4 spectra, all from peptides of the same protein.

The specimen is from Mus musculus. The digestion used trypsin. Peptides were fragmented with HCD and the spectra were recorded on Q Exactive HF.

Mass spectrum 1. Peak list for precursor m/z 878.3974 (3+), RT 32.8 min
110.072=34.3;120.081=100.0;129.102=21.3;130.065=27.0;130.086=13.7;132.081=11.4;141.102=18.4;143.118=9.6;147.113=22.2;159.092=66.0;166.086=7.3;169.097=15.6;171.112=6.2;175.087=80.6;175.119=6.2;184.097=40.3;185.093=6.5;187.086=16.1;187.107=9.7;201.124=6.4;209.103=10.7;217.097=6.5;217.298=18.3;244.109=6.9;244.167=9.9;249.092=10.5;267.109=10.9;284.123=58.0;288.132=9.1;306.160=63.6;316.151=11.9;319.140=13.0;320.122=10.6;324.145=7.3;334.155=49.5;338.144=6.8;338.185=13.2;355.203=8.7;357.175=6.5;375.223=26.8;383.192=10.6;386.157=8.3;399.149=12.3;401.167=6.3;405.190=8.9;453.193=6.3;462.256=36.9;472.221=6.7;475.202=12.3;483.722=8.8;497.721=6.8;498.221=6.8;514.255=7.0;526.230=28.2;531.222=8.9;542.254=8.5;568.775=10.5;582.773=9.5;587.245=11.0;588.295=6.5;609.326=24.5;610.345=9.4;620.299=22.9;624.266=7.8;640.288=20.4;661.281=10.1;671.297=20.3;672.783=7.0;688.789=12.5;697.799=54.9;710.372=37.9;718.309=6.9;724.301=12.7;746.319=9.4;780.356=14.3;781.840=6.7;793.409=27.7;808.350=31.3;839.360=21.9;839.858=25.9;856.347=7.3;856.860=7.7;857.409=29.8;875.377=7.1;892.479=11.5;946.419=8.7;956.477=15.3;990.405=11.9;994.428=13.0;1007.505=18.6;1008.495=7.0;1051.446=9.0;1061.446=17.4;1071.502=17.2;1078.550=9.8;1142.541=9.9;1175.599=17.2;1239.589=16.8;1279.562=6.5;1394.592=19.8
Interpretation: FWAHEHWGLDDPADVM[+15.9949]TFSK[+100.0160]K
Est. probability: 99%
Explained peaks: imm. H 110.072, imm. F 120.081, y1-18 129.102, y1-17 130.086, internal-PA-28 141.102, internal-GL-28 143.118, y1 147.113, imm. W 159.092, internal-PA 169.097, internal-GL 171.112, internal-AH 209.103, internal-WG 244.109, internal-M[+15.9949]T 249.092, internal-HE 267.109, internal-DPA 284.123, a2 306.160, internal-SK[+100.0160] 316.151, internal-HW 324.145, b2 334.155, internal-AHE 338.144, y2 375.223, internal-PADV 383.192, internal-DDPA 399.149, internal-GLDD 401.167, b3 405.190, y3 462.256, internal-WGLD 472.221, internal-AHEH 475.202, b7^2 497.721, b7^2 isotope 498.221, a4 514.255, b8^2 526.230, b4 542.254, b9^2 582.773, y4 609.326, y10^2 620.299, b10^2 640.288, b5 671.297, b11-18^2 688.789, b11^2 697.799, y5 710.372, b12^2 746.319, a6 780.356, b13^2 781.840, y6-64 793.409, b6 808.350, b14^2 839.360, b14^2 isotope 839.858, y6 857.409, y7-64 892.479, y7 956.477, b7 994.428, y8-64 1007.505, b8 1051.446, y8 1071.502, y9 1142.541, y10-64 1175.599, y10 1239.589, b10 1279.562, b11 1394.592

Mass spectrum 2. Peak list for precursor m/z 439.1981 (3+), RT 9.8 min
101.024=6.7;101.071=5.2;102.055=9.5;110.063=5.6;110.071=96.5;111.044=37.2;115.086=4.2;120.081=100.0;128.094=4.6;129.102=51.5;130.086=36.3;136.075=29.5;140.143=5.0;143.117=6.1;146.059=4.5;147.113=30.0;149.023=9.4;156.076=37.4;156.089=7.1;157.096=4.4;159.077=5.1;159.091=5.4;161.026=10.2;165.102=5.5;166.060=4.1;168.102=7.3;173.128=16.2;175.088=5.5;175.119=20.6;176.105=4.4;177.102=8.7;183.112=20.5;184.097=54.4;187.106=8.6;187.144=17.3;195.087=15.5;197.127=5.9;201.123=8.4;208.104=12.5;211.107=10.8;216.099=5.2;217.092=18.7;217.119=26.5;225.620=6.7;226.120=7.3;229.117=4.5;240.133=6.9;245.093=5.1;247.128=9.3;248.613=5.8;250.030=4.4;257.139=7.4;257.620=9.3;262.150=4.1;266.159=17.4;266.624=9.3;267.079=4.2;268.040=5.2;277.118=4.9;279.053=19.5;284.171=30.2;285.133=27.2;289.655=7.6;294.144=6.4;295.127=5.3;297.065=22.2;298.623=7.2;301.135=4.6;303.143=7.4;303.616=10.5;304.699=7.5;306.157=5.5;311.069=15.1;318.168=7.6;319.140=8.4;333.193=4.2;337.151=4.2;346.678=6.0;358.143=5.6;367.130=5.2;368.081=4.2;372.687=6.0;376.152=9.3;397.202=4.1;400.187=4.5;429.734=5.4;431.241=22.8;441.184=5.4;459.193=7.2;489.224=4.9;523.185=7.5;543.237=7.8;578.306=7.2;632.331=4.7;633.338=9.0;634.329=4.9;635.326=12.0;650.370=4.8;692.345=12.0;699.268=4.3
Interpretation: K[+100.0160]M[+15.9949]M[+15.9949]TGGFFHK
Est. probability: 99%
Explained peaks: imm. H 110.071, imm. F 120.081, y1-18 129.102, y1-17 130.086, y1 147.113, a1 201.123, internal-TGG 216.099, y2-18 266.159, y2 284.171, y4^2 289.655, b4-18^2 303.616, y5^2 318.168, y6^2 346.678, b2-18 358.143, b2 376.152, y7^2 397.202, y3 431.241, internal-GFFH 489.224, b3 523.185, y4 578.306, y5 635.326, y6 692.345

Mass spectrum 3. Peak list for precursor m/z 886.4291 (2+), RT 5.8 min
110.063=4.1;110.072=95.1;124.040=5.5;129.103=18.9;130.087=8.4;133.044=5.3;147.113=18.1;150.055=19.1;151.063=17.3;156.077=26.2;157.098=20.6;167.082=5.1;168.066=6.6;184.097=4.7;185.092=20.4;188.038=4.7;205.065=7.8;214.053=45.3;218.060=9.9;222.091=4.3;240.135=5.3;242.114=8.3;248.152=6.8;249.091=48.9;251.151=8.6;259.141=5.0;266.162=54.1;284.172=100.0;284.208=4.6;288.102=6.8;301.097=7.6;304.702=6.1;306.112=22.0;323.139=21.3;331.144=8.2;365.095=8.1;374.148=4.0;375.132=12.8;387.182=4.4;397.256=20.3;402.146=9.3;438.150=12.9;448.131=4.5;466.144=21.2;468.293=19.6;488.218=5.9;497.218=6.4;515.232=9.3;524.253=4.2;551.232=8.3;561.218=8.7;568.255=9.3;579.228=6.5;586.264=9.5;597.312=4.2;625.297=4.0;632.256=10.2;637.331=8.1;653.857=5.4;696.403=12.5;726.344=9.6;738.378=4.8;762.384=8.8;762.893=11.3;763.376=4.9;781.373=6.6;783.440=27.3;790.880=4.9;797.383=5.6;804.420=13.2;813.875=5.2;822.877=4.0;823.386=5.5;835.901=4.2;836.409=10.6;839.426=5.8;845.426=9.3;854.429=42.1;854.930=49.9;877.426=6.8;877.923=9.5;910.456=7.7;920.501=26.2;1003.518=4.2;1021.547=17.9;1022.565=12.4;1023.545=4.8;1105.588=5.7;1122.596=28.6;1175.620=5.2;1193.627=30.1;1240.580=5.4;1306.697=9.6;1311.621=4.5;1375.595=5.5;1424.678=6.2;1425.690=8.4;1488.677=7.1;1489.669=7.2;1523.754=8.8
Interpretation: TM[+15.9949]GC[+57.0215]LATTHSK[+100.0160]AIHK
Est. probability: 99%
Explained peaks: imm. H 110.072, y1-18 129.103, y1-17 130.087, imm. C(cam) 133.044, y1 147.113, b2-64 185.092, internal-M[+15.9949]G 205.065, internal-GC[+57.0215] 218.060, b3-64 242.114, b2 249.091, internal-IH 251.151, y2-18 266.162, y2 284.172, b3-18 288.102, b3 306.112, internal-GC[+57.0215]L 331.144, internal-M[+15.9949]GC[+57.0215] 365.095, y3 397.256, b4-64 402.146, a4 438.150, b4-18 448.131, b4 466.144, y4 468.293, b5-64 515.232, a5 551.232, b5-18 561.218, b5 579.228, b6-64 586.264, y10^2 597.312, b6-18 632.256, y11^2 653.857, y5 696.403, y13^2 762.384, y6 783.440, y14^2 835.901, p-64^2 854.429, p-64^2 isotope 854.930, p-18^2 877.426, p-17^2 877.923, y7 920.501, y8-18 1003.518, y8 1021.547, y9 1122.596, y10-18 1175.620, y10 1193.627, y11 1306.697, b12 1375.595, b13-64 1424.678, b13-64 isotope 1425.690, b13 1488.677, b13 isotope 1489.669, y13 1523.754

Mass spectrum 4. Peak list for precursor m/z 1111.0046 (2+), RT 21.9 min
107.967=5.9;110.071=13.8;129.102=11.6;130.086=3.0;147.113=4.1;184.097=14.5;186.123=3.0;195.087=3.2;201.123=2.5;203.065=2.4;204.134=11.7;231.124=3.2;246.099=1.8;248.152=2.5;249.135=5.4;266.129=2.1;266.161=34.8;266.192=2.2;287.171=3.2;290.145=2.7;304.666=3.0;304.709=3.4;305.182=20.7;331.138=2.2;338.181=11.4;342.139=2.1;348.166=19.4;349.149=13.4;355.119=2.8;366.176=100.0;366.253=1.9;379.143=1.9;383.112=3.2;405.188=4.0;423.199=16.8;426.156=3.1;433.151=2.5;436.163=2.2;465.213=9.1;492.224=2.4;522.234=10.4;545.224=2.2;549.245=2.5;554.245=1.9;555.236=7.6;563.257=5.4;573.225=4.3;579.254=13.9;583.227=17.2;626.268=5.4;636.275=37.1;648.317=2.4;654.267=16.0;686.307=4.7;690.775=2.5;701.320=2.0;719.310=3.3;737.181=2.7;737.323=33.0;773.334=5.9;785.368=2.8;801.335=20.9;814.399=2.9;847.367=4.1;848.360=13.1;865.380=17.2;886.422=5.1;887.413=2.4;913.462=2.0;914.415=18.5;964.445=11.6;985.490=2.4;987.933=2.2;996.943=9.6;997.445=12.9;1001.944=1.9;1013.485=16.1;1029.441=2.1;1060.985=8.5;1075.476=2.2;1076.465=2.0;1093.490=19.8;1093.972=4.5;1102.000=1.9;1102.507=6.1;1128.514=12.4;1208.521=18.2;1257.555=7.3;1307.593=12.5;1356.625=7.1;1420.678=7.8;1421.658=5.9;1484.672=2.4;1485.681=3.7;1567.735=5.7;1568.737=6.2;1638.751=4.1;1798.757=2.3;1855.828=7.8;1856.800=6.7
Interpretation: K[+100.0160]HGC[+57.0215]AFLVDEVQTGGGC[+57.0215]TGK
Est. probability: 99%
Explained peaks: imm. H 110.071, y1-18 129.102, y1-17 130.086, y1 147.113, y2-18 186.123, internal-HG 195.087, a1 201.123, y2 204.134, y3-18 287.171, y3 305.182, a2 338.181, b2-18 348.166, b2-17 349.149, internal-HGC[+57.0215] 355.119, b2 366.176, internal-C[+57.0215]AF 379.143, b3-18 405.188, b3 423.199, internal-HGC[+57.0215]A 426.156, internal-GC[+57.0215]AF 436.163, y4 465.213, internal-C[+57.0215]AFL 492.224, y5 522.234, a4 555.236, y6 579.254, b4 583.227, a5 626.268, y7 636.275, b5 654.267, y8-18 719.310, y8 737.323, a6 773.334, b6 801.335, y9-18 847.367, y9-17 848.360, y9 865.380, a7 886.422, b7 914.415, y10 964.445, a8 985.490, y19-18^2 987.933, y19^2 996.943, y19^2 isotope 997.445, b8 1013.485, b19-17^2 1029.441, y11-18 1075.476, y11-17 1076.465, y11 1093.490, p-18^2 1102.000, b9 1128.514, y12 1208.521, b10 1257.555, y13 1307.593, b11 1356.625, y14 1420.678, b12 1484.672, b12 isotope 1485.681, y15 1567.735, y15 isotope 1568.737, y18 1855.828

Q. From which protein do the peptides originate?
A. 4-aminobutyrate aminotransferase, mitochondrial (Abat, P61922).

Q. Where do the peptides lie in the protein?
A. TMGCLATTHSKAIHK (221-235), KHGCAFLVDEVQTGGGCTGK (318-337), FWAHEHWGLDDPADVMTFSKK (338-358), KMMTGGFFHK (358-367).

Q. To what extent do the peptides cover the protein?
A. Covered residues: 65/500 (13%).